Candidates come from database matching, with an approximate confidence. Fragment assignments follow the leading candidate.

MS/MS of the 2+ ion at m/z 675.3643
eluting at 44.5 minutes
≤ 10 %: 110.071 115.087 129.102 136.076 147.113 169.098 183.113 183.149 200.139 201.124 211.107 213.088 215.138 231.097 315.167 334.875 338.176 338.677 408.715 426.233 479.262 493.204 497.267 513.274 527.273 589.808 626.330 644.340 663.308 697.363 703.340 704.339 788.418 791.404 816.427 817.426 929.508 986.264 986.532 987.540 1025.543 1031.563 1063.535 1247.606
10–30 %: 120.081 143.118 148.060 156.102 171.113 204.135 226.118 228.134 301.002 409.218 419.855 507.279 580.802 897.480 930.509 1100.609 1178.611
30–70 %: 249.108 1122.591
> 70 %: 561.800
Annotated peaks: [(120.081, "Imm-F"), (129.102, "y1-18"), (147.113, "y1"), (200.139, "a2"), (204.135, "y2"), (211.107, "b2-17"), (228.134, "b2"), (315.167, "y3-17"), (426.233, "int. PQK(+72.02)"), (479.262, "y4"), (513.274, "y8^2+"), (561.800, "y9^2+"), (626.330, "y5"), (644.340, "int. PQK(+72.02)AF"), (697.363, "y6"), (791.404, "int. PQK(+72.02)AFF"), (897.480, "y7"), (1025.543, "y8"), (1122.591, "y9")]
Likeliest peptide: LNPQK(+72.02)AFFQGK [high, 90%]
Mods: lactylation on K5; Intensity explained: 40%; Bond coverage: 8 of 10; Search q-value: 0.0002; Observed mass: 1348.714 Da; Residues whose order the peaks leave open: L1-N2, F8-Q9

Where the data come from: Biological source: Frankliniella sp. BIOUG14947-G11. The sample: material: whole insect; extract: anti-lactyllysine immunoaffinity enrichment. Protease for the digest: trypsin. Mass spectrometer: Q Exactive HF. Fragmentation method: HCD.